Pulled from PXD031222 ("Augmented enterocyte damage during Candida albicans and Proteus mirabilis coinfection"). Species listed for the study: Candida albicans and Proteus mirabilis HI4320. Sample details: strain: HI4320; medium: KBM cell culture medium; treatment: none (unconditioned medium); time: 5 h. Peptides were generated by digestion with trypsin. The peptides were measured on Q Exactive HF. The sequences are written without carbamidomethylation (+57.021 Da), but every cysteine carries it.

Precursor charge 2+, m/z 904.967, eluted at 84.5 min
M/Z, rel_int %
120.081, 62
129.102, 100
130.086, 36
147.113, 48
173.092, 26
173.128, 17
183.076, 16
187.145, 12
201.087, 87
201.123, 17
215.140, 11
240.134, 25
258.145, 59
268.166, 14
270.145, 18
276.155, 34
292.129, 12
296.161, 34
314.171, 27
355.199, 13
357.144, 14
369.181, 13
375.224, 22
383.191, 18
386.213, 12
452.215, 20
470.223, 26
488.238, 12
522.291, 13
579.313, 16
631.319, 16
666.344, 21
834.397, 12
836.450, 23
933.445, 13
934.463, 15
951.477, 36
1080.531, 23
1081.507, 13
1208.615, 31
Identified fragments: {"129.102": "y1-18", "201.087": "b2", "120.081": "imm(F)", "258.145": "y2-18", "147.113": "y1", "951.477": "y9", "130.086": "y1-17", "276.155": "y2", "296.161": "b3-18", "1208.615": "y11", "314.171": "b3", "470.223": "b5-18", "173.092": "a2", "836.450": "y8", "375.224": "y3", "666.344": "y6", "383.191": "b4-18", "201.123": "int. LS", "173.128": "int. LS-28", "183.076": "b2-18", "579.313": "y5", "522.291": "y4", "488.238": "b5", "292.129": "int. SGF"}
Proposed sequence: EALSSIKEN[Deamidated]GLSGFVEK
Certainty: 99%
Modifications: deamidation on N9; Molecular formula: C79H129N19O29; Theoretical neutral mass: 1807.9204 Da; Source protein: Glycerol dehydrogenase (PMI2766, B4EYT0); Location: 51-67; Organism: Proteus mirabilis; Stretches of unproven order: E1-A2, K7-E8, G10-L11